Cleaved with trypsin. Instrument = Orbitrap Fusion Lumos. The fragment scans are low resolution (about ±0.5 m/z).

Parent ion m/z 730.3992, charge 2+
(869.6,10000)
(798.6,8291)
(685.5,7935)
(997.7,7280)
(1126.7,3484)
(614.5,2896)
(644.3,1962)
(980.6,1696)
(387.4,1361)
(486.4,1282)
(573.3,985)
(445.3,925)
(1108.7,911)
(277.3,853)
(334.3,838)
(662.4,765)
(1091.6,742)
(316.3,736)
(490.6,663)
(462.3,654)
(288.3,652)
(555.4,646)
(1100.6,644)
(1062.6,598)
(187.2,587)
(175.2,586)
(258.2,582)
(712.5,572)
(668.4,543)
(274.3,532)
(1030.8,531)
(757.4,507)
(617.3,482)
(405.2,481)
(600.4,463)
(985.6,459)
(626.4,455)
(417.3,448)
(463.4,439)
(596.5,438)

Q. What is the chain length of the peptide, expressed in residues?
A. It contains 13 residues.

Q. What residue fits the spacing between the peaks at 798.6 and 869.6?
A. With a residue mass of 71.0, alanine (A) matches the gap of 71.0.

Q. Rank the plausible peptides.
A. EGFEQALAQVLVR, 99%

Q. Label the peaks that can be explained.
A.
| m/z | ion |
|---|---|
| 869.6 | y8 |
| 798.6 | y7 |
| 685.5 | y6 |
| 997.7 | y9 |
| 1126.7 | y10 |
| 614.5 | y5 |
| 644.3 | b6-18 |
| 980.6 | y9-17 |
| 387.4 | y3 |
| 486.4 | y4 |
| 573.3 | b5-18 |
| 445.3 | b4-18 |
| 1108.7 | y10-18 |
| 334.3 | b3 |
| 662.4 | b6 |
| 316.3 | b3-18 |
| 187.2 | b2 |
| 175.2 | y1 |
| 668.4 | y6-17 |
| 274.3 | y2 |
| 757.4 | b7-18 |
| 596.5 | y5-18 |

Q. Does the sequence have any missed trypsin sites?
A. No.

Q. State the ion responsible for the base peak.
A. The signal at m/z 869.6 corresponds to y8, namely the last 8 residues (ALAQVLVR), charge 1+.